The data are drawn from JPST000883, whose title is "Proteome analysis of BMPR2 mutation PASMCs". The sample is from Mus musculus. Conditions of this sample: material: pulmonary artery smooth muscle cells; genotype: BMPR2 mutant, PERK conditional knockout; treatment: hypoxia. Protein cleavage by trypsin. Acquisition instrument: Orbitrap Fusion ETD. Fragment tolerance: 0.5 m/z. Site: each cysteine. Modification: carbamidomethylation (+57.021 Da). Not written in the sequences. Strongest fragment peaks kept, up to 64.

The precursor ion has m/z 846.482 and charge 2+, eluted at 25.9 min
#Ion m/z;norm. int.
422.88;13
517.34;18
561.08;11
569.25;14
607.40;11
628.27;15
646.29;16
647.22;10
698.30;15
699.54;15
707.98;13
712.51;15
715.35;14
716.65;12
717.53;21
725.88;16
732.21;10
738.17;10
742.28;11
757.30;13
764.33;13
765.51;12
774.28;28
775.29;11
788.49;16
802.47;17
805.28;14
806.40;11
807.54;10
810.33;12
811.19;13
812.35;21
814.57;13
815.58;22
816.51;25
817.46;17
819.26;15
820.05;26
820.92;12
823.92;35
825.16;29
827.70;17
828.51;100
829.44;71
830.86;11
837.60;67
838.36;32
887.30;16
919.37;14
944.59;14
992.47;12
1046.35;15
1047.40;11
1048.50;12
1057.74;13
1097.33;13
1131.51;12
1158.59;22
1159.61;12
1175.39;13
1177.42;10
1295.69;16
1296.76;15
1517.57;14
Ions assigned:
  715.35 y6+
  944.59 y8+ +TQ
  1057.74 y9+ +L
  1158.59 y10+ +T
  1295.69 y11+ +H
  712.51 y12++ +K
  517.34 b5-NH3+
  607.40 a6+
  837.60 prec-H2O++
  1159.61 y10+ isotope
  1296.76 y11+ isotope
Best match: GPNKHTLTQIKDAIR - 99%
Chemical formula: C73H126N24O22
Share of listed intensity explained: 18%
Cleavages seen: 6 of 14
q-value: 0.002
Protein: T-complex protein 1 subunit zeta (Cct6a, P80317)
Measured neutral mass: 1690.949 Da